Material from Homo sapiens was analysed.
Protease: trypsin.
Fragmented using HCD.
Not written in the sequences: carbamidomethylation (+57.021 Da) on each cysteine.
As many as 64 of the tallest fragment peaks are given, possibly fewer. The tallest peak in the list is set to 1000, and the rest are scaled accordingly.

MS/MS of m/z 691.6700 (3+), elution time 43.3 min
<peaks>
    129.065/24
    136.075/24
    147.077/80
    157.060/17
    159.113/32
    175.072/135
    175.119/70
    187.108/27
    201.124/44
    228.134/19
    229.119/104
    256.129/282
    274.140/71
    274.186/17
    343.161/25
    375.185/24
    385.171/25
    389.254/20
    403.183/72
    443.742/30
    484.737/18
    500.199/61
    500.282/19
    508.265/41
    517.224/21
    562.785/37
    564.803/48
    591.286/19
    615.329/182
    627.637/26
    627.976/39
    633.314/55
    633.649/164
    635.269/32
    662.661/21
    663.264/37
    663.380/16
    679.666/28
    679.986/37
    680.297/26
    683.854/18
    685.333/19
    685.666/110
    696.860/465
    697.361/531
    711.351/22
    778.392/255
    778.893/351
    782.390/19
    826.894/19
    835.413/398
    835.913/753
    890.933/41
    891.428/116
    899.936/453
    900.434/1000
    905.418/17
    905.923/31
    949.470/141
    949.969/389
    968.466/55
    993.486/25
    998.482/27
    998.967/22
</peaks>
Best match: SSVENYYTLETERPLDR isolated at M+1 (prob. 90%)
Calculated mass: 2070.9858 Da
Bond coverage: 11 of 16
From protein: Protocadherin beta-11 (PCDHB11, Q9Y5F2)
Protein positions: 395-411
Measured neutral mass: 2071.988 Da (M+1 peak)
Order taken from the database: T11-R13, P14-D16
Assignments:
- 175.119: y1 +R
- 500.282: y4 +PLD
- 443.742: y7^2 +TER
- 508.265: y8^2 +E
- 564.803: y9^2 +L
- 615.329: y10^2 +T
- 696.860: y11^2 +Y
- 778.392: y12^2 +Y
- 835.413: y13^2 +N
- 899.936: y14^2 +E
- 949.470: y15^2 +V
- 633.314: y15^3
- 175.072: b2 +SS
- 274.140: b3 +V
- 403.183: b4 +E
- 517.224: b5 +N
- 826.894: y13-NH3^2
- 890.933: y14-H2O^2
- 891.428: y14-NH3^2
- 157.060: b2-H2O
- 256.129: b3-H2O
- 385.171: b4-H2O
- 500.199: b5-NH3
- 663.264: b6-NH3
- 147.077: a2
- 375.185: a4
- 685.333: p-H2O^3
- 685.666: p-NH3^3
- 159.113: SV-CO internal
- 187.108: SV internal
- 201.124: VE-CO internal
- 229.119: VE internal
- 343.161: VEN internal
- 136.075: imm(Y)
- 633.649: y15^3 iso1
- 697.361: y11^2 iso1
- 778.893: y12^2 iso1
- 835.913: y13^2 iso1
- 900.434: y14^2 iso1
- 949.969: y15^2 iso1